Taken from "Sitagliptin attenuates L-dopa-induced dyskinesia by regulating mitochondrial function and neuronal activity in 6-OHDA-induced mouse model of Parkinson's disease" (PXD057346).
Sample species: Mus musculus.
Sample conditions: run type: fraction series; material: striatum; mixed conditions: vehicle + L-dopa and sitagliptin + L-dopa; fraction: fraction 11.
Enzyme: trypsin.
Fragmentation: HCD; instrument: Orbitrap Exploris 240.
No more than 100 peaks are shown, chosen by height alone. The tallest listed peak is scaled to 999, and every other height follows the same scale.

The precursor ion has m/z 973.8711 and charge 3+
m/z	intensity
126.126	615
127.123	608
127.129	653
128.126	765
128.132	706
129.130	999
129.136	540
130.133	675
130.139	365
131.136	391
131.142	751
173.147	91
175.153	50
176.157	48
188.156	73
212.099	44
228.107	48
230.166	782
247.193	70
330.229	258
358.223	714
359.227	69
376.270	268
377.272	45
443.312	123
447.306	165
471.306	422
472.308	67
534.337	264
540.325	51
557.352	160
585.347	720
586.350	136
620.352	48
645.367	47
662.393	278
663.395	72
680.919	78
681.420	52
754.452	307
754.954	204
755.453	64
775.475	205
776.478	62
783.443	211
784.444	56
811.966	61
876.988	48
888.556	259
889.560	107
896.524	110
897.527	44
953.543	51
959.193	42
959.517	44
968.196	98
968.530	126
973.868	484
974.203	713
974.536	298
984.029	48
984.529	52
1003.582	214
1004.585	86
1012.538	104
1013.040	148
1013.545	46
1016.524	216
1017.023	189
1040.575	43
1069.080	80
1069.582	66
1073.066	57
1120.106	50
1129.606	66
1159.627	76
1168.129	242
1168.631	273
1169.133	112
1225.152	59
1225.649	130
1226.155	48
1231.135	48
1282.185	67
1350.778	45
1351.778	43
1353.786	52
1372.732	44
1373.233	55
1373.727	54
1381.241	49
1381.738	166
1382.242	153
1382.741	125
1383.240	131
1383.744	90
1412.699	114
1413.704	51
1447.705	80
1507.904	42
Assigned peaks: 129.130 -> tag reporter, 230.166 -> cleaved tag, 128.126 -> tag reporter, 131.142 -> tag reporter, 585.347 -> b3, 358.223 -> b1, 974.203 -> parent^3+ M+1, 128.132 -> tag reporter, 130.133 -> tag reporter, 127.129 -> tag reporter, 126.126 -> tag reporter, 127.123 -> tag reporter, 129.136 -> tag reporter, 973.868 -> parent^3+, 471.306 -> b2, 131.136 -> tag reporter, 130.139 -> tag reporter, 754.452 -> y9^2+, 974.536 -> parent^3+ M+2, 662.393 -> y4, 1168.631 -> y17^2+ M+1, 376.270 -> y1, 534.337 -> y3, 888.556 -> y6, 330.229 -> a1, 1168.129 -> y17^2+, 1016.524 -> b14^2+, 1003.582 -> y7, 783.443 -> b5, 775.475 -> y5, 754.954 -> y9^2+ M+1, 1017.023 -> b14^2+ M+1, 447.306 -> y2, 557.352 -> a3, 1013.040 -> y14^2+ M+1, 586.350 -> b3 M+1, 1225.649 -> y18^2+ M+1, 968.530 -> parent-NH3^3+ M+1, 443.312 -> a2, 1412.699 -> b11, 1169.133 -> y17^2+ M+2, 896.524 -> b6, 889.560 -> y6 M+1, 1012.538 -> y14^2+, 968.196 -> parent-NH3^3+, 1004.585 -> y7 M+1, 1069.080 -> y15^2+, 680.919 -> y8^2+, 1159.627 -> y17-NH3^2+, 663.395 -> y4 M+1, 359.227 -> b1 M+1, 472.308 -> b2 M+1, 1069.582 -> y15^2+ M+1, 1129.606 -> b16^2+, 755.453 -> a5, 776.478 -> y5 M+1, 811.966 -> y10^2+, 1225.152 -> y18^2+, 1073.066 -> b15^2+, 784.444 -> b5 M+1, 681.420 -> y8^2+ M+1, 984.529 -> y13^2+ M+1, 1413.704 -> b11 M+1, 953.543 -> b7, 984.029 -> y13^2+, 1226.155 -> y18^2+ M+2, 620.352 -> internal-DFK[+229.1629], 645.367 -> y4-NH3, 1013.545 -> y14^2+ M+2, 377.272 -> y1 M+1, 897.527 -> b6 M+1, 212.099 -> internal-NP, 1040.575 -> b8, 1507.904 -> y9
Proposed sequence: [+229.1629]-QINPTLGSQEDFK[+229.1629]DLLQSAK[+229.1629] 99%
Chemical formula: C121[13C]12H218N29[15N]3O40 | Theoretical neutral mass: 2918.6322 Da | Precursor mass error: -13.9 ppm | Share of listed intensity explained: 91% | Backbone bonds with an ion: 17 of 19 | From protein: Amino acid transporter heavy chain SLC3A2 (Slc3a2, P10852) | Precursor neutral mass: 2918.591 Da | Stretches of unproven order: P4-T5, Q9-E10